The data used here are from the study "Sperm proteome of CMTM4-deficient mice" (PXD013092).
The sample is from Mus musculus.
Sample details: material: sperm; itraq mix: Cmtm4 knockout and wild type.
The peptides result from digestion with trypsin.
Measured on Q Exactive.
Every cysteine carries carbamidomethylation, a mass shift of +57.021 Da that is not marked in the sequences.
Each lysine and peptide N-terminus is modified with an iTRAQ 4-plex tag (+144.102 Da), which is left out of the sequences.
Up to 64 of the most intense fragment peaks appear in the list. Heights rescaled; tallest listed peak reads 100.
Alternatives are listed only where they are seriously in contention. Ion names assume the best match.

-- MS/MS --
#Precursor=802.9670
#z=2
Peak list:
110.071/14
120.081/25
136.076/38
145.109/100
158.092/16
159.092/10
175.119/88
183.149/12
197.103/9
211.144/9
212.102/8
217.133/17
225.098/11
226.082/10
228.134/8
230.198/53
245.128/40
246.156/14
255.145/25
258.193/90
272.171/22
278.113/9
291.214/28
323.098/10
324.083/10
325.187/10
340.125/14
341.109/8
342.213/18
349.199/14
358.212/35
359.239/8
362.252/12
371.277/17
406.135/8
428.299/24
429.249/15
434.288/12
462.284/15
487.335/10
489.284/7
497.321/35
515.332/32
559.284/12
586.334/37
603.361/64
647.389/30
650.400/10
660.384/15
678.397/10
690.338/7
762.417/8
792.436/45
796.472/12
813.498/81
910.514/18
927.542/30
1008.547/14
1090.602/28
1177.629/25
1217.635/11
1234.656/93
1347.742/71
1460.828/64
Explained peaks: 175.119 y1, 246.156 y2, 359.239 y3, 603.361 y5, 813.498 y7, 927.542 y8, 1090.602 y9, 1177.629 y10, 1234.656 y11, 1347.742 y12, 258.193 b1, 371.277 b2, 428.299 b3, 515.332 b4, 678.397 b5, 792.436 b6, 158.092 y1-NH3, 342.213 y3-NH3, 489.284 y4-NH3, 586.334 y5-NH3, 796.472 y7-NH3, 910.514 y8-NH3, 1217.635 y11-NH3, 497.321 b4-H2O, 660.384 b5-H2O, 230.198 a1, 487.335 a4, 650.400 a5, 183.149 internal PL-CO, 211.144 internal PL, 212.102 internal NP, 217.133 internal PF-CO, 245.128 internal PF, 278.113 internal YN, 325.187 internal NPL, 358.212 internal LPF, 429.249 internal PFLA, 120.081 immonium F, 136.076 immonium Y, 145.109 tag ion
Suggested sequence: LIGSYNPLPFLAR
Confidence: 0.99
Not ruled out: none close
Calculated monoisotopic mass: 1603.9208 Da; Precursor error: -0.8 ppm; Bond coverage: 10 of 12; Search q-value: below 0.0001; From protein: Androglobin (Adgb, G3UZ78); Position in protein: 1083-1095; Organism: Mus musculus; Neutral mass: 1603.919 Da; Order not shown by the fragments: P7-L8, P9-F10